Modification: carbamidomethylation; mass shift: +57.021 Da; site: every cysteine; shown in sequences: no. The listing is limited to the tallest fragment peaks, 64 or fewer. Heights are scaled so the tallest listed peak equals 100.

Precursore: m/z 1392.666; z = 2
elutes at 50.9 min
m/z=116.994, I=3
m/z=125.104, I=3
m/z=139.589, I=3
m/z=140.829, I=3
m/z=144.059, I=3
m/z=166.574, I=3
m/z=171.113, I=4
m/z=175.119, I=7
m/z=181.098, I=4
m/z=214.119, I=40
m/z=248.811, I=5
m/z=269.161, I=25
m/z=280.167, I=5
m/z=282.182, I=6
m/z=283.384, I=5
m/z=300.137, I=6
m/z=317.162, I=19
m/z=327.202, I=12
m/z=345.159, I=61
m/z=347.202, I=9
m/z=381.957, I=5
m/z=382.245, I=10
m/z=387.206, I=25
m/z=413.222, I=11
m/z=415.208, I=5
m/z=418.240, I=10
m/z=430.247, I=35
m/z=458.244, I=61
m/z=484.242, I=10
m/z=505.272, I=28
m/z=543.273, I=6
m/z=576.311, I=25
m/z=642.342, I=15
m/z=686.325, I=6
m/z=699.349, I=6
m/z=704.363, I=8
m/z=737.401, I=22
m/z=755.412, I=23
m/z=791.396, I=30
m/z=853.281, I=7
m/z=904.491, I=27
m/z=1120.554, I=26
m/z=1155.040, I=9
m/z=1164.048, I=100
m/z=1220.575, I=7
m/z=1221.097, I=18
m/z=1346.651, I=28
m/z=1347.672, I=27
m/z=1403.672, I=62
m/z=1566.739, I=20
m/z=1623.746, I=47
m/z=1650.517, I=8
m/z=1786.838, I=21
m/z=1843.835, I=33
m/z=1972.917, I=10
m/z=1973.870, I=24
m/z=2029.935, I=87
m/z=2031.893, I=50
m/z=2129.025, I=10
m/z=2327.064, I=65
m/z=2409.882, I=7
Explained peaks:
  175.119 y1+ +R
  347.202 y3+ +AT
  418.240 y4+ +A
  505.272 y5+ +S
  576.311 y6+ +A
  704.363 y7+ +Q
  791.396 y8+ +S
  904.491 y9+ +L
  1120.554 y11+ +SE
  1346.651 y13+ +PE
  1403.672 y14+ +G
  1566.739 y15+ +Y
  1623.746 y16+ +G
  1786.838 y17+ +Y
  1843.835 y18+ +G
  1972.917 y19+ +E
  2029.935 y20+ +G
  2327.064 y23+ +PTV
  1164.048 y23++
  1220.575 y24++ +L
  214.119 b3+ +AAA
  345.159 b4+ +M
  458.244 b5+ +L
  755.412 b8+ +PTV
  1155.040 y23-H2O++
  737.401 b8-H2O+
  317.162 a4+
  430.247 a5+
  387.206 int AAML
  413.222 int AMLP
  484.242 int PTVGE
Proposed sequence: AAAMLPTVGEGYGYGPESELSQASAATR [confident]
Mods: none; Backbone bonds with an ion: 20 of 27; Species: Homo sapiens

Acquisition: This one is from Homo sapiens. The protease here was trypsin. Precursors were fragmented using HCD.